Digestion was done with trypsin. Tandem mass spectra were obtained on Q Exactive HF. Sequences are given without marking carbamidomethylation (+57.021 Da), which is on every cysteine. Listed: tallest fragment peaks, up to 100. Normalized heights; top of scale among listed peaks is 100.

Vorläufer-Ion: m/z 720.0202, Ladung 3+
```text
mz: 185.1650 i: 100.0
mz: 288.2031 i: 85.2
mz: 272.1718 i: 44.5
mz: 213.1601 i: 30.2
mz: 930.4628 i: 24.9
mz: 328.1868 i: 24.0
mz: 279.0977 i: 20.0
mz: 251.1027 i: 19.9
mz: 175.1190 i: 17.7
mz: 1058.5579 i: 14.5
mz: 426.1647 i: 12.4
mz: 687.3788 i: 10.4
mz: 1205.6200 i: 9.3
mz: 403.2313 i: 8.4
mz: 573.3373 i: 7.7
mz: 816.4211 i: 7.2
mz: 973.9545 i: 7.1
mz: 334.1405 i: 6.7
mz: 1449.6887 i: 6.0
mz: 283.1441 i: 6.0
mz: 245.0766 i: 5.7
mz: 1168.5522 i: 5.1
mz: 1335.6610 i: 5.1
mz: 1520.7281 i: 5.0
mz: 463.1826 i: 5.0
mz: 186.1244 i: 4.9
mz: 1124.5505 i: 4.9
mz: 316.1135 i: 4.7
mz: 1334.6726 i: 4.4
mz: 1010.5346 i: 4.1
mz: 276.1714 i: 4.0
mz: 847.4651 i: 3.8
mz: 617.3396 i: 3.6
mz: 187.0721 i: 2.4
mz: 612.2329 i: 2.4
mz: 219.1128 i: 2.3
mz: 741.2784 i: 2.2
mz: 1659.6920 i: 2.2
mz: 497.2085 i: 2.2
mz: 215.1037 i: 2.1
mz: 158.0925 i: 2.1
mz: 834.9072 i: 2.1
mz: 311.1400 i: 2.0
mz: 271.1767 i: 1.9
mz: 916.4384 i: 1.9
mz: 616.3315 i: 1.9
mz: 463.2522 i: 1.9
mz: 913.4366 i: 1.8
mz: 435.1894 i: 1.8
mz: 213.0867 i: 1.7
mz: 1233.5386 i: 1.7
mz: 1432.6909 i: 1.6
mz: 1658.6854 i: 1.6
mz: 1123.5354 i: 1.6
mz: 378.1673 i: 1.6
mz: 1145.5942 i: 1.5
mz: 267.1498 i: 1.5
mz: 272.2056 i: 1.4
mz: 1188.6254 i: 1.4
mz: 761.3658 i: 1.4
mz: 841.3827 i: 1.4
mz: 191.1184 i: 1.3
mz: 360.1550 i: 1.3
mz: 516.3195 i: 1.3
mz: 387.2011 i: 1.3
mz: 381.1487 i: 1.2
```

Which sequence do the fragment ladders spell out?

A neutral mass of 2157.039 Da follows from the precursor at m/z 720.0202 with charge 3+.

y ions read from the C-terminal end; the starting point is water plus a proton (19.018):
y1 175.1190: +156.1012 = R
y2 288.2031: +113.0841 = L/I
y3 403.2313: +115.0282 = D
y4 516.3195: +113.0882 = L/I
y5 573.3373: +57.0178 = G
y6 687.3788: +114.0415 = N
y7 816.4211: +129.0423 = E
y8 930.4628: +114.0417 = N
y9 1058.5579: +128.0951 = K
y10 1205.6200: +147.0621 = F
y11 1334.6726: +129.0526 = E
y12 1449.6887: +115.0161 = D
y13 1520.7281: +71.0394 = A
From the final y ion to the whole peptide (MH+): 637.32 = a gap of unknown composition

b series, N-terminal end first, starting from the mass of a proton (1.007):
b2 213.1601: +212.1528 = a gap consistent with L/I + V
b3 328.1868: +115.0267 = D

b 328.1868 plus y 1520.7281 differs from the neutral mass plus two protons by 310.14 = a gap consistent with F + Y

So far the sequence reads (212.1528 Da)D(310.14 Da)ADEFKNENGLDLR, with masses in place of the unread parts. I and L are not distinguished.

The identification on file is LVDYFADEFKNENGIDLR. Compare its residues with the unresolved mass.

The gap of 212.1528 is LV, calculated 212.152.
The gap of 310.14 is YF, calculated 310.132.
Whole peptide: calculated 2157.038 Da, measured 2157.039.

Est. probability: 0.99
What each peak is:
185.17,a(2)
288.20,y(2)
213.16,b(2)
930.46,y(8)
328.19,b(3)
279.10,internal-DY
251.10,internal-DY-CO
175.12,y(1)
1058.56,y(9)
426.16,internal-DYF
687.38,y(6)
1205.62,y(10)
403.23,y(3)
573.34,y(5)
816.42,y(7)
334.14,internal-FAD
1449.69,y(12)
283.14,internal-YF-CO
245.08,internal-DE
1520.73,y(13)
463.18,internal-FADE
316.11,internal-ADE
1334.67,y(11)
276.17,internal-FK
187.07,internal-AD
219.11,internal-FA
215.10,internal-VD
158.09,y(1)-NH3
311.14,internal-YF
271.18,y(2)-NH3
913.44,y(8)-NH3
378.17,internal-VDY
191.12,internal-FA-CO
516.32,y(4)